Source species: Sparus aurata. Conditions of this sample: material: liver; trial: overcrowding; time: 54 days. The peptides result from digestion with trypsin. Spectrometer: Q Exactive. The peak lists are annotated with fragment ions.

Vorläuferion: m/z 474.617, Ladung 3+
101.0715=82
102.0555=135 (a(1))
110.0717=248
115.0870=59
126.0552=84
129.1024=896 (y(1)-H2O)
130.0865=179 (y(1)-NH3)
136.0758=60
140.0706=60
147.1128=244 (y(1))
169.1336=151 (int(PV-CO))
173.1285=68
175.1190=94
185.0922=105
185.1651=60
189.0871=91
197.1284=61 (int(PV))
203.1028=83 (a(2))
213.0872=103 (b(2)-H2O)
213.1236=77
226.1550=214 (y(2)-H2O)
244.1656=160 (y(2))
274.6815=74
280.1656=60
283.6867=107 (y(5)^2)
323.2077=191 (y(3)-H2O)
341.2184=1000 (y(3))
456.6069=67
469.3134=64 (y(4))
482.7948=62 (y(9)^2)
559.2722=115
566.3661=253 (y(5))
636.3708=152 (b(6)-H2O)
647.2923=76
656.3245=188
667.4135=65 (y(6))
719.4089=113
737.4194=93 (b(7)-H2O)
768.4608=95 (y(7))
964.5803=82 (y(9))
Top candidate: ETVKPVTTPKPPK
Probability: 0.99
Alternative assignments: none
Molecular formula: C65H112N16O19; Theoretical neutral mass: 1420.8290 Da; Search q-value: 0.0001; From protein: Desmoplakin (DSP, A0A671Y523); Protein's organism: Sparus aurata; Neutral mass: 1420.829 Da